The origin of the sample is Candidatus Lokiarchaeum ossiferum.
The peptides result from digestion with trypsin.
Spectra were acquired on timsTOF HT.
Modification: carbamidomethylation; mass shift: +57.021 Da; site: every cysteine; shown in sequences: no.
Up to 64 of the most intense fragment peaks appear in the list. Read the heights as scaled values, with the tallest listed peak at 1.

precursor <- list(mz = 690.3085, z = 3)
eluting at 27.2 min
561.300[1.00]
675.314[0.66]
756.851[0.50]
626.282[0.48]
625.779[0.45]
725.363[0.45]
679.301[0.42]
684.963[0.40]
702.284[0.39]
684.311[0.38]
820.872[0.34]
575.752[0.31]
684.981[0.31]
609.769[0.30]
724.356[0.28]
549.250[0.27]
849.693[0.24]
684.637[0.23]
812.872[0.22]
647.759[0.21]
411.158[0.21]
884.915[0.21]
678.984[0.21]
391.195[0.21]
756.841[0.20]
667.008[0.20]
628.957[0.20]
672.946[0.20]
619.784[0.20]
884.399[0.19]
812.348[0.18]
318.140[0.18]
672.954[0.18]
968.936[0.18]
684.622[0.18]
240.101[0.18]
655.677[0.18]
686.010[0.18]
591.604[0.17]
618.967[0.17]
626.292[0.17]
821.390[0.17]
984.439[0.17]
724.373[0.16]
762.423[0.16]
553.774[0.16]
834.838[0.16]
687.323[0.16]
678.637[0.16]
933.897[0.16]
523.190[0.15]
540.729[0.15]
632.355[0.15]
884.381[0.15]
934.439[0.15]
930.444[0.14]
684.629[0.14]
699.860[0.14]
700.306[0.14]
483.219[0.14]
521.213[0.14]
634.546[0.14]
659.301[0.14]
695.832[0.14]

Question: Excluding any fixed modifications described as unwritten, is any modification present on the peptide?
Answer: The answer is no.

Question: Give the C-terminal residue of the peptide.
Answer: Arginine, i.e. R.

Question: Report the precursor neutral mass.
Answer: Applying (m/z − 1.00728) × 3 yields 2067.904 Da.

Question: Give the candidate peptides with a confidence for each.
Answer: {"EGNQQYVHQTCYGISER": 0.99}

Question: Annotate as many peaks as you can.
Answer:
y5 561.300
y11++ 675.314
y12++ 756.851
y10++ M+1 626.282
y10++ 625.779
b6-H2O 702.284
precursor-H2O+++ 684.311
y13++ 820.872
y6 724.356
precursor-NH3+++ 684.637
b4-H2O 411.158
y14++ 884.915
y3 391.195
y7 884.399

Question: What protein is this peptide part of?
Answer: Proline--tRNA ligase (proS, A0ABY6HV82), residues 271 to 287.

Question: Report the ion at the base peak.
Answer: mz=561.300; ion=y5; description=the last 5 residues (GISER), charge 1+